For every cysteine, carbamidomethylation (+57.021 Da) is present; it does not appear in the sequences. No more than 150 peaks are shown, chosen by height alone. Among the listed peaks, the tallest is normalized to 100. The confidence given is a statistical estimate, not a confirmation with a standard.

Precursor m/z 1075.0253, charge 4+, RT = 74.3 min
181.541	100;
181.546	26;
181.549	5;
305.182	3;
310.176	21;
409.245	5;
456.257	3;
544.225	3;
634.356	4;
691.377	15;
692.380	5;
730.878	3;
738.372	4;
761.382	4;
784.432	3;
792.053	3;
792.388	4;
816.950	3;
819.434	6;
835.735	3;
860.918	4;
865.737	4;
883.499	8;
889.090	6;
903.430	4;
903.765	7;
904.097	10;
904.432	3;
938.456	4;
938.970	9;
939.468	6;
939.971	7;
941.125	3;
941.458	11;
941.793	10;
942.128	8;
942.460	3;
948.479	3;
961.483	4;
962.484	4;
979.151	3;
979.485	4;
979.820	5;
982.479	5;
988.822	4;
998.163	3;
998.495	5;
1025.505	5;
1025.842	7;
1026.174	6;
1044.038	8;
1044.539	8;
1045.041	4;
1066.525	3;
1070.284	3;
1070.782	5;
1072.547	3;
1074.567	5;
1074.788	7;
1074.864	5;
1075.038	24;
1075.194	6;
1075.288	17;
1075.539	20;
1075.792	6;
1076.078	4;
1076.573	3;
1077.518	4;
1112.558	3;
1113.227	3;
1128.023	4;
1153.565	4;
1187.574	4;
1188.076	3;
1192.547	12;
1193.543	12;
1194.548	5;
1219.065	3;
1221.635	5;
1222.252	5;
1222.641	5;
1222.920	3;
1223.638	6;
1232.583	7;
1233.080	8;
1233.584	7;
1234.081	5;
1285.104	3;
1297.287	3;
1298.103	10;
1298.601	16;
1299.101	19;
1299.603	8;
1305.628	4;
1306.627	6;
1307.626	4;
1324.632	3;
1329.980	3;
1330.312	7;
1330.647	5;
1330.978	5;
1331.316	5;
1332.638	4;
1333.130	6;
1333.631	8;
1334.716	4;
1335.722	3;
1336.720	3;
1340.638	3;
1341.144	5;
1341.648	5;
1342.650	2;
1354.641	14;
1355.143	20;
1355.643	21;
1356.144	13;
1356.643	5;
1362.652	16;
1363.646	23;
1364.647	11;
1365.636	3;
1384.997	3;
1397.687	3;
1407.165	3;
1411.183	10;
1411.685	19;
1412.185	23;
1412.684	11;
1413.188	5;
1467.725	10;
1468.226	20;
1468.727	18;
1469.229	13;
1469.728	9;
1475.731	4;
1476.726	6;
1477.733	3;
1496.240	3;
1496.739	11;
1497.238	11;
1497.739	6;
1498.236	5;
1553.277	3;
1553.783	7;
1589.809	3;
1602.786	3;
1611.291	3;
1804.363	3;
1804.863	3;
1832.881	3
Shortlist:
1. RIADISQVYTQNAEMRPLGCCMILIGIDEEQGPQVYK selected as M+1 | fairly high, 90%
Mods: only the fixed ones | Theoretical neutral mass: 4295.0847 Da | Explained intensity: 54% | Backbone bonds with an ion: 22 of 36
Labelled peaks:
- y_2, 310.176
- y_3, 409.245
- b_4, 456.257
- y_5, 634.356
- y_6, 691.377
- y_6 iso1, 692.380
- b_13²⁺, 730.878
- y_13²⁺, 738.372
- b_7, 784.432
- y_7, 819.434
- b_15²⁺, 860.918
- b_22³⁺, 865.737
- b_8, 883.499
- b_23³⁺, 903.430
- b_23³⁺ iso1, 903.765
- b_23³⁺ iso2, 904.097
- b_23³⁺ iso3, 904.432
- b_16²⁺, 938.970
- b_16²⁺ iso1, 939.468
- b_16²⁺ iso2, 939.971
- b_24³⁺, 941.125
- b_24³⁺ iso1, 941.458
- b_24³⁺ iso2, 941.793
- b_24³⁺ iso3, 942.128
- y_8, 948.479
- b_18²⁺, 1044.038
- b_18²⁺ iso1, 1044.539
- b_18²⁺ iso2, 1045.041
- parent-H2O⁴⁺, 1070.284
- b_19²⁺, 1072.547
- y_9, 1077.518
- y_10, 1192.547
- y_10 iso1, 1193.543
- y_10 iso2, 1194.548
- b_21²⁺, 1232.583
- b_21²⁺ iso1, 1233.080
- b_21²⁺ iso2, 1233.584
- b_21²⁺ iso3, 1234.081
- b_22²⁺, 1298.103
- b_22²⁺ iso1, 1298.601
- b_22²⁺ iso2, 1299.101
- b_22²⁺ iso3, 1299.603
- y_11, 1305.628
- y_11 iso1, 1306.627
- y_11 iso2, 1307.626
- b_23²⁺, 1354.641
- b_23²⁺ iso1, 1355.143
- b_23²⁺ iso2, 1355.643
- b_23²⁺ iso3, 1356.144
- y_12, 1362.652
- y_12 iso1, 1363.646
- y_12 iso2, 1364.647
- b_24²⁺, 1411.183
- b_24²⁺ iso1, 1411.685
- b_24²⁺ iso2, 1412.185
- b_24²⁺ iso3, 1412.684
- b_25²⁺, 1467.725
- b_25²⁺ iso1, 1468.226
- b_25²⁺ iso2, 1468.727
- b_25²⁺ iso3, 1469.229
- y_13, 1475.731
- y_13 iso1, 1476.726
- y_13 iso2, 1477.733
- b_26²⁺, 1496.240
- b_26²⁺ iso1, 1496.739
- b_26²⁺ iso2, 1497.238
- b_26²⁺ iso3, 1497.739

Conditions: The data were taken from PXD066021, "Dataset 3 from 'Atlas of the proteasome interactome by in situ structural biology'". The material is from Homo sapiens. Sample conditions: strain: HCT116; material: cells; genotype: RPN11 biotin-TEV tagged knock-in; treatment: in situ SDA UV crosslinking. Proteins were digested with trypsin. Instrument used: Orbitrap Eclipse.